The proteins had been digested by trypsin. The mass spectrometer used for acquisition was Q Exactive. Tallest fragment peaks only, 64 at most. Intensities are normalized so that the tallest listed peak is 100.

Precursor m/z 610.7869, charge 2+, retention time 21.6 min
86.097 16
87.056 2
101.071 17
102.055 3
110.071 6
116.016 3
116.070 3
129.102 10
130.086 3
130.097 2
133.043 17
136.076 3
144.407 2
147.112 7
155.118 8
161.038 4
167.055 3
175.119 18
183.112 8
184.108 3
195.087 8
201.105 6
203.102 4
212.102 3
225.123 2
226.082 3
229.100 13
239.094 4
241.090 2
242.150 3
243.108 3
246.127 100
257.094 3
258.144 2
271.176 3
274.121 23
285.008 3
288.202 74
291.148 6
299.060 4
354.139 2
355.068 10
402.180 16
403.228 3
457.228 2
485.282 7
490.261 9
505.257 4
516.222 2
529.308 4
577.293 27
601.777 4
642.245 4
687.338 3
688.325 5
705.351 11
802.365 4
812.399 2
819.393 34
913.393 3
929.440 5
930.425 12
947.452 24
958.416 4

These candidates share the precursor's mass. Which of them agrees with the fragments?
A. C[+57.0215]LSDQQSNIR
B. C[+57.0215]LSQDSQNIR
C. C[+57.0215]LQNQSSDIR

Answer: C

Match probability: 0.99
Fragment matches:
| m/z | ion |
|---|---|
| 175.119 | y(1) |
| 288.202 | y(2) |
| 403.228 | y(3) |
| 490.261 | y(4) |
| 577.293 | y(5) |
| 705.351 | y(6) |
| 819.393 | y(7) |
| 947.452 | y(8) |
| 274.121 | b(2) |
| 402.180 | b(3) |
| 516.222 | b(4) |
| 271.176 | y(2)-NH3 |
| 687.338 | y(6)-H2O |
| 688.325 | y(6)-NH3 |
| 802.365 | y(7)-NH3 |
| 929.440 | y(8)-H2O |
| 930.425 | y(8)-NH3 |
| 133.043 | a(1) |
| 246.127 | a(2) |
| 601.777 | precursor-H2O^2+ |
| 242.150 | int(LQ) |
| 243.108 | int(QN) |
| 86.097 | imm L/I |
| 87.056 | imm N |
| 101.071 | imm Q |